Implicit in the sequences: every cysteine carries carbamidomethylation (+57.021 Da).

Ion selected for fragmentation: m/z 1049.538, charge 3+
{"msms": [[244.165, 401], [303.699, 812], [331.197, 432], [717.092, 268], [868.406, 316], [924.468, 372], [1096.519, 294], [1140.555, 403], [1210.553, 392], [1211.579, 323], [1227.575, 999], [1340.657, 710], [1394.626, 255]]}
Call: KTYDNFVLDNPSIVSLLSSEFEAVFSPK
Assignment confidence: fairly high, 90%
Molecular formula: C145H220N32O46
Theoretical neutral mass: 3145.5859 Da
Intensity explained: 77%
From protein: UPF0246 protein SMU_2070 (SMU_2070, Q8DRY6)
Position in protein: 141-168
Protein's organism: Streptococcus mutans
Assigned peaks:
- 244.165: y2
- 331.197: y3
- 924.468: y8
- 1140.555: y10
- 1227.575: y11
- 1340.657: y12
- 868.406: b7
- 1096.519: b9
- 1210.553: b10
- 1394.626: b12

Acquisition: Sample source (organism): Streptococcus mutans serotype C. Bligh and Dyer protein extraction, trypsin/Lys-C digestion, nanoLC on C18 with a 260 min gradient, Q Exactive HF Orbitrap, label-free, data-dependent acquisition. Sample details: material: cytoplasmic membrane; medium: Terleckyj defined medium; genotype: sfp deletion. Proteins were cut into peptides with trypsin. Spectrometer: Q Exactive HF.